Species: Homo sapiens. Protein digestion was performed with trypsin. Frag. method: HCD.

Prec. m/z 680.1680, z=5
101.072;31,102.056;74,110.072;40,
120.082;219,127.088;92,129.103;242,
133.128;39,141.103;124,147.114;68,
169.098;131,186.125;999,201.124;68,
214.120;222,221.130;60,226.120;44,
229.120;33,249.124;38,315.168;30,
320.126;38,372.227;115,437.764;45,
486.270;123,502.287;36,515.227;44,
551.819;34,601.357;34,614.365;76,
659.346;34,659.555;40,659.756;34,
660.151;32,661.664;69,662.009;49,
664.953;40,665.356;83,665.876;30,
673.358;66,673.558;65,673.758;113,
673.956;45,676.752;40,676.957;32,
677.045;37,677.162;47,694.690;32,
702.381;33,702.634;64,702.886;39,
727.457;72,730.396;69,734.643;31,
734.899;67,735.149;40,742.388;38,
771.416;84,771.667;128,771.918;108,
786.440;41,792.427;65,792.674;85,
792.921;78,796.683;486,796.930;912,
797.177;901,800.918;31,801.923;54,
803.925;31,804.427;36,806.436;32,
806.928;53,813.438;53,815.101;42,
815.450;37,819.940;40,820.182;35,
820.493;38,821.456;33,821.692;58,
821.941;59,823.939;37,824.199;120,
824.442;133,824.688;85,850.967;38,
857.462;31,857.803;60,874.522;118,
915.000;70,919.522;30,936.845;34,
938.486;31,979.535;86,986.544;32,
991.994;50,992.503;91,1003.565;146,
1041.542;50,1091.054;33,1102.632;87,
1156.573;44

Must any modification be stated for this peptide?
No modification to report.

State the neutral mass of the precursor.
3395.804 Da, calculated as (m/z − 1.00728) × 5.

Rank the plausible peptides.
NVTFEHVKGVEEAKQELQEVVEFLKNPQK (confident, 99%)

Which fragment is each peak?
147.11: y1+, 372.23: y3+, 486.27: y4+, 614.37: y5+, 727.46: y6+, 874.52: y7+, 437.76: y7++, 1003.57: y8+, 502.29: y8++, 1102.63: y9+, 551.82: y9++, 601.36: y10++, 665.88: y11++, 850.97: y14++, 915.00: y15++, 214.12: b2+, 315.17: b3+, 1041.54: b27+++, 129.10: y1-H2O+, 986.54: y8-NH3+, 938.49: b8-NH3+, 186.13: a2+, 515.23: TFEH internal, 101.07: imm. Q, 102.06: imm. E, 110.07: imm. H, 120.08: imm. F

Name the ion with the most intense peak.
m/z 186.125 is assigned as a2+, that is, the first 2 residues (NV), charge 1+, minus CO.